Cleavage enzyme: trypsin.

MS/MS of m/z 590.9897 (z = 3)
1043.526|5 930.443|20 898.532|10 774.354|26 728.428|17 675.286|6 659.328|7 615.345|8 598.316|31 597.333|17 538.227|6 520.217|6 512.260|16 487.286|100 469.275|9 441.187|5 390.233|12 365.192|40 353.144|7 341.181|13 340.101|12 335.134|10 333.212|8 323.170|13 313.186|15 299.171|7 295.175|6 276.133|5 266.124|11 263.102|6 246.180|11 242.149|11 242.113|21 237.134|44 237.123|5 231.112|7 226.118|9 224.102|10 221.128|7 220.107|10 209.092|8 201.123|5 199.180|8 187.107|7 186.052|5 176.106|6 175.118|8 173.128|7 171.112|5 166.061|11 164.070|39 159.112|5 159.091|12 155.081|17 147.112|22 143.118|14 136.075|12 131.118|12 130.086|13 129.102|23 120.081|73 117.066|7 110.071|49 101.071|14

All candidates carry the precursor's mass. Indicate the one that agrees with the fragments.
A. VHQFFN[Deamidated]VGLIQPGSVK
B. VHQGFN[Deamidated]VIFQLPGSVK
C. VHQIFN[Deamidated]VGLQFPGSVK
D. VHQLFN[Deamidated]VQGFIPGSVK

VHQFFN[Deamidated]VGLIQPGSVK, candidate A.

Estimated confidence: 0.99
Fragment ions: Q immonium = 101.071; H immonium = 110.071; F immonium = 120.081; y(1)-H2O = 129.102; y(1)-NH3 = 130.086; int(GL-CO) = 143.118; y(1) = 147.112; int(PG) = 155.081; int(GL) = 171.112; y(4)-NH3++ = 187.107; int(PGS-H2O) = 224.102; int(QP) = 226.118; b(2) = 237.134; int(PGS) = 242.113; int(IQ) = 242.149; y(2) = 246.180; int(FN[Deamidated]) = 263.102; int(HQ) = 266.124; int(QF) = 276.133; y(6)-H2O++ = 299.171; y(3) = 333.212; int(PGSV) = 341.181; b(3) = 365.192; y(4) = 390.233; y(5)-H2O = 469.275; y(5) = 487.286; b(4) = 512.260; int(QFFN[Deamidated]) = 538.227; y(6)-H2O = 597.333; y(6)-NH3 = 598.316; y(6) = 615.345; b(5) = 659.328; y(7) = 728.428; b(6) = 774.354; y(9) = 898.532; b(8) = 930.443; b(9) = 1043.526